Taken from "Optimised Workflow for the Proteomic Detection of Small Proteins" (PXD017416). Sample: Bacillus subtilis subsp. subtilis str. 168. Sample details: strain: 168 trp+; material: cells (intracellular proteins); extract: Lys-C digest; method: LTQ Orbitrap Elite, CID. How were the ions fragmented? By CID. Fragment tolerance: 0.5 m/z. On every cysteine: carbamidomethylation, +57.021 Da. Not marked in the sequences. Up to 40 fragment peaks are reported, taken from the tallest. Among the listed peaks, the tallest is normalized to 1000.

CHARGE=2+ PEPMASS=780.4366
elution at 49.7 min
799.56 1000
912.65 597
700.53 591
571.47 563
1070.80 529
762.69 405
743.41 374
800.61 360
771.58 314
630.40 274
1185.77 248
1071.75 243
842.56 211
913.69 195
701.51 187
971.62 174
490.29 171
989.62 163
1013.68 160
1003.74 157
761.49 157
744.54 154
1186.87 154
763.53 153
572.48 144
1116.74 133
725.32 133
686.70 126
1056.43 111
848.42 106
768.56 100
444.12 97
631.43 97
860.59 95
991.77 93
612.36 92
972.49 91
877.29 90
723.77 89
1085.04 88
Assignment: LGGFN[Deamidated]GTIVEPTILK
Assignment confidence: 0.98
Precursor mass error: -1.3 ppm
Order not shown by the fragments: L1-F4, P11-K15
Ion assignments: 490.29: b(5), 571.47: y(5), 572.48: y(5) M+1, 630.40: b(7)-18, 631.43: b(7)-18 M+1, 700.53: y(6), 701.51: y(6) M+1, 743.41: b(8)-18, 744.54: b(8)-18 M+1, 761.49: b(8), 771.58: prec-18^2, 799.56: y(7), 800.61: y(7) M+1, 842.56: b(9)-18, 860.59: b(9), 912.65: y(8), 913.69: y(8) M+1, 971.62: b(10)-18, 972.49: b(10)-18 M+1, 989.62: b(10), 1013.68: y(9), 1070.80: y(10), 1071.75: y(10) M+1, 1185.77: y(11), 1186.87: y(11) M+1